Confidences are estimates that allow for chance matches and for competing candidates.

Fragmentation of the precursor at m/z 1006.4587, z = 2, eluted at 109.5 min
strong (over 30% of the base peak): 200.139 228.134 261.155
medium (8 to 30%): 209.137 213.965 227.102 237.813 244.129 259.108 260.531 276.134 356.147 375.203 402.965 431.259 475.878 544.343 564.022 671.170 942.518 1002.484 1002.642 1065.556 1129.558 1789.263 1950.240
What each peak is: 261.155 (y2 +NK), 431.259 (y4 +AV), 544.343 (y5 +L), 228.134 (b2 +NI), 375.203 (b3 +F), 244.129 (y2-NH3), 1129.558 (y10-CH4SO), 200.139 (a2), 227.102 (internal PE), 276.134 (internal FQ), 356.147 (internal PEE)
Ranking: {"NIFQSDNPEEM[Oxidation]M[Oxidation]LAVNK": "very likely, 90%"}
Molecular formula: C84H134N22O31S2
Theoretical neutral mass: 2010.9027 Da
Bond coverage: 5 of 16
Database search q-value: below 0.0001
Protein: Uncharacterized protein (CT1773, Q8KBL3)
Location: 255-271
Taxon: Chlorobaculum tepidum
Residues the ladder does not order: N1-I2, Q4-M12, A14-V15, N16-K17

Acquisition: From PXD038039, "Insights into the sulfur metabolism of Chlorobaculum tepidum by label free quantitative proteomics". This sample is of Chlorobaculum tepidum TLS origin. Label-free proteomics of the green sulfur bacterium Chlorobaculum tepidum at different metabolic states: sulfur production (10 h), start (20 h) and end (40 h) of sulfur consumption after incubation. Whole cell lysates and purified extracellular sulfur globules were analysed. Protease used: trypsin. Fragmentation | HCD.